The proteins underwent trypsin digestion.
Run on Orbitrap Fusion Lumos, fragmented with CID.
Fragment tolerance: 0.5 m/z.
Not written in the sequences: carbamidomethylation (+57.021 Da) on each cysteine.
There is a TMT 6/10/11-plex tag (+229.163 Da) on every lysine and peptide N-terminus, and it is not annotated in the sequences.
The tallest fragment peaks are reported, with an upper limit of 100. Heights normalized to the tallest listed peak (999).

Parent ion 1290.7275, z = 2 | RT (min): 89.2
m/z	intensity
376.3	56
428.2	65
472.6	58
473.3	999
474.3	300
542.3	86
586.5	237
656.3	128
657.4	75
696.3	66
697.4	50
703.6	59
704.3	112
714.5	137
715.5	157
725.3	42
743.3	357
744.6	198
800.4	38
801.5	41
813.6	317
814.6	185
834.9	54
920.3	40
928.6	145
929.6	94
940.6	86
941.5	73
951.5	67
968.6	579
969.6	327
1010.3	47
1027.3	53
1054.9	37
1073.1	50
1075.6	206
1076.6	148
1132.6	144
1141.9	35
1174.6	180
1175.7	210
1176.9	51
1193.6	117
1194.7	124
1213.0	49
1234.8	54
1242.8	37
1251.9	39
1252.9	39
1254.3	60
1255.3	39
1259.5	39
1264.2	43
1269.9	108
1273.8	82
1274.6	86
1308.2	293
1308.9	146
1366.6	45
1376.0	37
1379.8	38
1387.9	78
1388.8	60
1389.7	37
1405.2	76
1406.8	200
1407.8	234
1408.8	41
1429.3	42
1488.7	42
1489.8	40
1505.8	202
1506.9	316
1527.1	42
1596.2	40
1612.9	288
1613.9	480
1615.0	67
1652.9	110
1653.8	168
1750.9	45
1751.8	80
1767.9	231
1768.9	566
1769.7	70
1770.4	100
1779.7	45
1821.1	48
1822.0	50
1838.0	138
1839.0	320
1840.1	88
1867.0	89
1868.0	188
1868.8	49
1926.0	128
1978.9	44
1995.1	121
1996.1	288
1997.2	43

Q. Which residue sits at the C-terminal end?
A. That is lysine (K).

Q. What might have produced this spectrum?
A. VVNNSPQPQNVVFDVQIPK
ID confidence: confident, 99%

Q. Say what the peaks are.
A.
mz,ion
376.3,y1 +K
473.3,y2 +P
586.5,y3 +I
714.5,y4 +Q
813.6,y5 +V
928.6,y6 +D
1075.6,y7 +F
1174.6,y8 +V
1273.8,y9 +V
1387.9,y10 +N
1612.9,y12 +PQ
1838.0,y14 +PQ
428.2,b2 +VV
542.3,b3 +N
656.3,b4 +N
743.3,b5 +S
968.6,b7 +PQ
1193.6,b9 +PQ
1406.8,b11 +NV
1505.8,b12 +V
1652.9,b13 +F
1767.9,b14 +D
1867.0,b15 +V
1995.1,b16 +Q
1821.1,y14-NH3
725.3,b5-H2O
951.5,b7-NH3
1175.7,b9-H2O
1488.7,b12-NH3
1750.9,b14-NH3
715.5,a5
940.6,a7
1839.0,a15
474.3,y2 M+1
814.6,y5 M+1
929.6,y6 M+1
969.6,b7 M+1
1076.6,y7 M+1
1176.9,b9-H2O M+1
1489.8,b12-NH3 M+1
1822.0,y14-NH3 M+1

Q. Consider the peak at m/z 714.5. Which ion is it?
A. The peak at m/z 714.5 is assigned to y4, which represents the last 4 residues (QIPK), charge 1+.